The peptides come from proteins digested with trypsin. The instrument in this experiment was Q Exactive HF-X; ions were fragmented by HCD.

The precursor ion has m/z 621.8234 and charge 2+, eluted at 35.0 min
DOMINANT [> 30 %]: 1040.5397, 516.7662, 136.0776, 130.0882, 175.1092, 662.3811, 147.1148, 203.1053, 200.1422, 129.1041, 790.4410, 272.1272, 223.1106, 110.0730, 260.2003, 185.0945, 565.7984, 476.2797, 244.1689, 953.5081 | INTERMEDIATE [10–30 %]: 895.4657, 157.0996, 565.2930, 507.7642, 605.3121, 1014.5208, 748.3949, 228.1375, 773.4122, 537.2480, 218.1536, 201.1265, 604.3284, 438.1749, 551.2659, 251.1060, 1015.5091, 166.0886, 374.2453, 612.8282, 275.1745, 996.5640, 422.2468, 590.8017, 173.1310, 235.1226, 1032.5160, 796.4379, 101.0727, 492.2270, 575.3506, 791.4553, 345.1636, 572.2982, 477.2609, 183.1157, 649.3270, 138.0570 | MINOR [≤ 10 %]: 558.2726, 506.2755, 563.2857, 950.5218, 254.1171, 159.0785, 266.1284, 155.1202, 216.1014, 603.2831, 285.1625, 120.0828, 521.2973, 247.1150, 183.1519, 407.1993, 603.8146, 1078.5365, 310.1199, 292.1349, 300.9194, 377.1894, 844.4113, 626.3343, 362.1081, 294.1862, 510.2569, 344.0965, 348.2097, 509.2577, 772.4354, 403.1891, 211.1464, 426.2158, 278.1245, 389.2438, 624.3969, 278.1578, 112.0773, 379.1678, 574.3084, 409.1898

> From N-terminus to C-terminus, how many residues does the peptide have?
Number of residues: 11.

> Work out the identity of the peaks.
147.1148 y1; 260.2003 y2; 389.2438 y3; 476.2797 y4; 575.3506 y5; 662.3811 y6; 790.4410 y7; 953.5081 y8; 477.2609 y8^2+; 1040.5397 y9; 203.1053 b2; 129.1041 y1-H2O; 130.0882 y1-NH3; 772.4354 y7-H2O; 773.4122 y7-NH3; 185.0945 b2-H2O; 272.1272 b3-H2O; 175.1092 a2; 379.1678 SYQ internal; 403.1891 SVSE internal; 101.0727 Q immonium; 136.0776 Y immonium

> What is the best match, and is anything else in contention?
TTSYQSVSEIK (firm)